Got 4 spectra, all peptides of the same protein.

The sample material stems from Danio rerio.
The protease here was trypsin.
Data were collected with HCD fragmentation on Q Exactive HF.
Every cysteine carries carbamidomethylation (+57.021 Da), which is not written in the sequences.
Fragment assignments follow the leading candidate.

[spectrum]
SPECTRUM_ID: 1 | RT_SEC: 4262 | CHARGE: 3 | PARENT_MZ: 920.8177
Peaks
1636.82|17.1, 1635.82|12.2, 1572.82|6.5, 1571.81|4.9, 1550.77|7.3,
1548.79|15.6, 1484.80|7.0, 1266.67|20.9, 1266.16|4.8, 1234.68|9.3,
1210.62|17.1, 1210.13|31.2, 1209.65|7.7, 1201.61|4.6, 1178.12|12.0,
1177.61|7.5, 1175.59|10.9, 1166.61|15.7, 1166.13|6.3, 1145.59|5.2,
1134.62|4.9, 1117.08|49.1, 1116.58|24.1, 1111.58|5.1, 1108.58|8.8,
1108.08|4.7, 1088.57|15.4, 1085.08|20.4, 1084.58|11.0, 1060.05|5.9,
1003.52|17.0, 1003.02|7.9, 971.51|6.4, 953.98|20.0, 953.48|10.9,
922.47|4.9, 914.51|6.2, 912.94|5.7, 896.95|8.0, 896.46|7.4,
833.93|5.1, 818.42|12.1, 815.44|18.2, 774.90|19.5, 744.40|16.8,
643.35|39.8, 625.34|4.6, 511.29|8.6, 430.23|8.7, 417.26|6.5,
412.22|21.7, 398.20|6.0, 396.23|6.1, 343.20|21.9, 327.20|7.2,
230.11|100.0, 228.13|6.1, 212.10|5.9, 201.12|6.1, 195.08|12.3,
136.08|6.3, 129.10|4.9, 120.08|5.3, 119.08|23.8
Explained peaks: y3 (417.26), y6 (744.40), y7 (815.44), y8 (914.51), y10 (1175.59), y13 (1548.79), y13++ (774.90), y14 (1635.82), y14++ (818.42), y16++ (896.46), y17++ (953.48), y18++ (1003.02), y21++ (1116.58), y22++ (1166.13), y24++ (1266.16), b2 (230.11), b3 (343.20), b4 (430.23), b7 (643.35), y1-H2O (129.10), y13-CH4SO (1484.80), y21-CH4SO++ (1084.58), y21-NH3++ (1108.08), b2-H2O (212.10), b4-H2O (412.22), b5-H2O (511.29), b7-H2O (625.34), internal LS (201.12), internal IN (228.13), internal LVN (327.20), Imm-Y (136.08), y17++ M+1 (953.98), y18++ M+1 (1003.52), y21-CH4SO++ M+1 (1085.08), y21-NH3++ M+1 (1108.58), y21++ M+1 (1117.08), y14 M+1 (1636.82)
Proposed peptide: TQLSVGGLVNGVSPYINM(ox)VATPENRK
How sure: very high
Next best: none

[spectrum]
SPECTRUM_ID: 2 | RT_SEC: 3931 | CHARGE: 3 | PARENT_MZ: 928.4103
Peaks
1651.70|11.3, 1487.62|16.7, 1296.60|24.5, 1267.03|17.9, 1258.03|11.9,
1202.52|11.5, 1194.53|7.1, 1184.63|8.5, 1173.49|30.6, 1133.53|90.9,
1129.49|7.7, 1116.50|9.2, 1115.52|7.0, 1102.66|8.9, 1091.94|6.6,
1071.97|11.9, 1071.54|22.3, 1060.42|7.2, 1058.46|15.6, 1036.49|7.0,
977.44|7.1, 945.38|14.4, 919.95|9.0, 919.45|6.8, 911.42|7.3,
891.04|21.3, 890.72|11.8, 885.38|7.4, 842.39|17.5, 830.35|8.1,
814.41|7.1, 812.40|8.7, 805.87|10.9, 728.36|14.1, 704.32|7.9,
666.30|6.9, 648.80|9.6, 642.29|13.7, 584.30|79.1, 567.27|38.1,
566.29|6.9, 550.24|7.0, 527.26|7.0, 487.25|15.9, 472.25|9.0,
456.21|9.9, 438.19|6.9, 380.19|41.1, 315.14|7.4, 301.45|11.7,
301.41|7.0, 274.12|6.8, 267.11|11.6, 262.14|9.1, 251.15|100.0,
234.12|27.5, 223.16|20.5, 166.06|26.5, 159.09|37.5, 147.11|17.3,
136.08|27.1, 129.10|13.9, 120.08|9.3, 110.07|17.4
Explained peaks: y1 (147.11), y2 (262.14), y4 (487.25), y5 (584.30), y7 (728.36), y8 (842.39), y10 (1036.49), y11 (1133.53), y11++ (567.27), y12 (1296.60), y12++ (648.80), y14++ (805.87), y17++ (977.44), y21++ (1202.52), y22++ (1267.03), y23+++ (890.72), b2 (251.15), b3 (380.19), b4 (527.26), b5 (642.29), b7 (830.35), b8 (945.38), b9 (1058.46), b10 (1173.49), b12 (1487.62), y1-H2O (129.10), y5-H2O (566.29), y11-H2O (1115.52), y11-NH3 (1116.50), y13-NH3++ (704.32), y16-NH3++ (911.42), y22-H2O++ (1258.03), b19-NH3++ (1091.94), a2 (223.16), internal HE (267.11), internal WQ (315.14), internal PGHNGS (550.24), Imm-H (110.07), Imm-F (120.08), Imm-Y (136.08), Imm-W (159.09), y23+++ M+1 (891.04)
Proposed peptide: LHEFDGMDIDWQYPGHNGSPPQDK
How sure: very high
Next best: none

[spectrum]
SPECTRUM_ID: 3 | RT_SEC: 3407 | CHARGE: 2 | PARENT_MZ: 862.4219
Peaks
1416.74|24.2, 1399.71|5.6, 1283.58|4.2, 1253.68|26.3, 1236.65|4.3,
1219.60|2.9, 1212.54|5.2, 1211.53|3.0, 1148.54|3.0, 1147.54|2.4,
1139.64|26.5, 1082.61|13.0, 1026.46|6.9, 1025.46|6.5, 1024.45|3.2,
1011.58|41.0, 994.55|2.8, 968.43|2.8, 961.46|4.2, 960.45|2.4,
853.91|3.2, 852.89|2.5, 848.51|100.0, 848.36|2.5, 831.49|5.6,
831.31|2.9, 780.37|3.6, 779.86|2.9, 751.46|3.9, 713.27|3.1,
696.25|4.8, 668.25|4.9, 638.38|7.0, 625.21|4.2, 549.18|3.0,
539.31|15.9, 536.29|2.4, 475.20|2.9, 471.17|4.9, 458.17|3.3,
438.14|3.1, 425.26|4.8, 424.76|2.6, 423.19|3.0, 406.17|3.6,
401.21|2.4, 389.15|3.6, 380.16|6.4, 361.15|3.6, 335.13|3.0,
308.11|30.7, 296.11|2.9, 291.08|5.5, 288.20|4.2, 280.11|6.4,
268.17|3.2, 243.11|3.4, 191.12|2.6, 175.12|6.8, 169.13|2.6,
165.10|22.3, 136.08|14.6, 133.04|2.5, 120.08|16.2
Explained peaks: y1 (175.12), y2 (288.20), y3 (425.26), y4 (539.31), y5 (638.38), y6 (751.46), y7 (848.51), y7++ (424.76), y8 (1011.58), y9 (1082.61), y10 (1139.64), y11 (1253.68), y12 (1416.74), b2 (308.11), b3 (471.17), b6 (713.27), y7-NH3 (831.49), y8-NH3 (994.55), y11-NH3 (1236.65), y12-NH3 (1399.71), y13-NH3++ (780.37), b5-NH3 (625.21), b6-NH3 (696.25), a2 (280.11), prec-NH3++ (853.91), internal NGA (243.11), internal YNG (335.13), internal YNGA (406.17), internal CYN (438.14), Imm-F (120.08), Imm-C(cam) (133.04), Imm-Y (136.08)
Proposed peptide: FCYNGAYPLVNHLR
How sure: very high
Next best: none

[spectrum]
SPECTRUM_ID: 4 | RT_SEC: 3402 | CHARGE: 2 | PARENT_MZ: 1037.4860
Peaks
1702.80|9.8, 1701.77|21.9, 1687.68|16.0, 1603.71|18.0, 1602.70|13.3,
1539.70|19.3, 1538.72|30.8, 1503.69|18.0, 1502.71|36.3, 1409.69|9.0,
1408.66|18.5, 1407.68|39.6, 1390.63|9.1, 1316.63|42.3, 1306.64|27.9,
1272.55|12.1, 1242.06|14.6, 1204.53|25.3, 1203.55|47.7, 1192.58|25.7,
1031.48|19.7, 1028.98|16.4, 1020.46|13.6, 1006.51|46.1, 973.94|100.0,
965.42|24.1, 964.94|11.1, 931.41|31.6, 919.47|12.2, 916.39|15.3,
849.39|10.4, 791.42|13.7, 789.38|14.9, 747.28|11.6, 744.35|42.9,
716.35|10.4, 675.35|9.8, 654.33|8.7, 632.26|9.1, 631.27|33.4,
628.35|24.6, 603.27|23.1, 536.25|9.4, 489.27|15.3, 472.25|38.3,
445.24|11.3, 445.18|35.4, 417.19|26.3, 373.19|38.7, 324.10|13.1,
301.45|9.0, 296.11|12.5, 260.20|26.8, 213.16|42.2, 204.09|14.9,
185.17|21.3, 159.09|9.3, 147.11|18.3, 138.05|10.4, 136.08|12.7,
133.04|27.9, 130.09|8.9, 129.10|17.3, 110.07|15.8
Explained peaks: y1 (147.11), y5 (472.25), y6 (628.35), y7 (791.42), y8 (919.47), y9 (1006.51), y10 (1192.58), y11 (1306.64), y12 (1407.68), y13 (1538.72), y14 (1701.77), y15++ (931.41), b3 (373.19), b4 (536.25), b12 (1602.70), y1-H2O (129.10), y1-NH3 (130.09), y12-NH3 (1390.63), a2 (185.17), prec-NH3++ (1028.98), Imm-C(cam) (133.04), Imm-Y (136.08), Imm-W (159.09), b12 M+1 (1603.71)
Proposed peptide: LVCYMTNWSQYRPGNGK
How sure: very high
Next best: none

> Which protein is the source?
chitinase (chia.1, Q7ZVF1).

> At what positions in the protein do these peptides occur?
LVCYMTNWSQYRPGNGK (24-40), TQLSVGGLVNGVSPYINMVATPENRK (93-118), LHEFDGMDIDWQYPGHNGSPPQDK (130-153), FCYNGAYPLVNHLR (370-383).

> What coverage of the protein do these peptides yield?
81 out of 455 residues (18%).